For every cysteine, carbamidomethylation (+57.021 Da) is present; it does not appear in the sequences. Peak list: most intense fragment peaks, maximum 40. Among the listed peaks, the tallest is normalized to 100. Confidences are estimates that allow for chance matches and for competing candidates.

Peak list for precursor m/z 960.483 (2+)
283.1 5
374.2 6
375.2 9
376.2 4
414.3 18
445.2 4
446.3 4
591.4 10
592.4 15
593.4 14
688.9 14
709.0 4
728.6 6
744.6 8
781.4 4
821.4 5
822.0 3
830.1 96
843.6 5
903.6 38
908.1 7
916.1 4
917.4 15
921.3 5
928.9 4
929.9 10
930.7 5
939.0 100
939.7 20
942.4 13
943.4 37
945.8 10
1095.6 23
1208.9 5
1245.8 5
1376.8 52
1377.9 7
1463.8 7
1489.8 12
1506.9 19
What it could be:
- (carb)-AFPGQPAIHDDSNIPGLK: 80%
Measured neutral mass: 1918.951 Da
Explained peaks:
283.1 5 none
374.2 6 none
375.2 9 none
376.2 4 none
414.3 18 y(4)
445.2 4 none
446.3 4 none
591.4 10 none
592.4 15 none
593.4 14 none
688.9 14 y(13)^2+
709.0 4 none
728.6 6 y(7)
744.6 8 none
781.4 4 y(15)^2+
821.4 5 none
822.0 3 none
830.1 96 y(16)^2+
843.6 5 y(8)
903.6 38 y(17)^2+
908.1 7 none
916.1 4 none
917.4 15 none
921.3 5 none
928.9 4 none
929.9 10 none
930.7 5 none
939.0 100 none
939.7 20 none
942.4 13 none
943.4 37 none
945.8 10 none
1095.6 23 y(10)
1208.9 5 y(11)
1245.8 5 none
1376.8 52 y(13)
1377.9 7 y(13) isotope
1463.8 7 none
1489.8 12 b(14)-NH3
1506.9 19 b(14)

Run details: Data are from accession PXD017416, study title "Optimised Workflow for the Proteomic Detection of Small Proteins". Sample organism: Bacillus subtilis subsp. subtilis str. 168. Conditions of this sample: strain: 168 trp+; material: cells; extract: Lys-C digest; method: LTQ Orbitrap Elite, CID. Precursors were fragmented using CID. Fragment tolerance: 0.5 m/z.